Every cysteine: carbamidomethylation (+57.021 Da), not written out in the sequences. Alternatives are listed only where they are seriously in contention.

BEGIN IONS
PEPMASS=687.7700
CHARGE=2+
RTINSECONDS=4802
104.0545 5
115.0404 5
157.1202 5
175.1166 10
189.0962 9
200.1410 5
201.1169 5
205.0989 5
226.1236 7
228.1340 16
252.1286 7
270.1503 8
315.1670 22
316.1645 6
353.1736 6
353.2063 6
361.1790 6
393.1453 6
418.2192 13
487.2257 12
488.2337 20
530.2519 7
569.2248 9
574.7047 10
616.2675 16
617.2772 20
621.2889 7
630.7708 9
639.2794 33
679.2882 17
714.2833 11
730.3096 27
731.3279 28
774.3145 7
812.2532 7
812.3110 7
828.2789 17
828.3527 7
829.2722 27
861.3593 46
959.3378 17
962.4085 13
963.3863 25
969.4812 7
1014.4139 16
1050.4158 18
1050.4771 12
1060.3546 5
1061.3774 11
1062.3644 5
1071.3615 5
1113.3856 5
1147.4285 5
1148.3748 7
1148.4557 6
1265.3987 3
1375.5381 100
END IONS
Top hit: GGLSTMNES(ph)GGER, probability 0.99
Precursor mass error: -2.0 ppm
Explained intensity: 30%
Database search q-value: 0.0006
Annotated peaks: 104.05 imm(M); 175.12 y1; 200.14 a3; 228.13 b3; 315.17 b4; 361.18 y3; 487.23 y5-98; 616.27 y6-98; 730.31 y7-98; 828.28 y7; 861.36 y8-98; 959.34 y8; 962.41 y9-98; 1060.35 y9; 1071.36 b11; 1147.43 y10

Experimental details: Sample conditions: organism: Hordeum vulgare; material: seed embryo; extract: phosphopeptide enrichment (HAMMOC). Protein digestion was performed with trypsin. Instrument | TripleTOF 5600.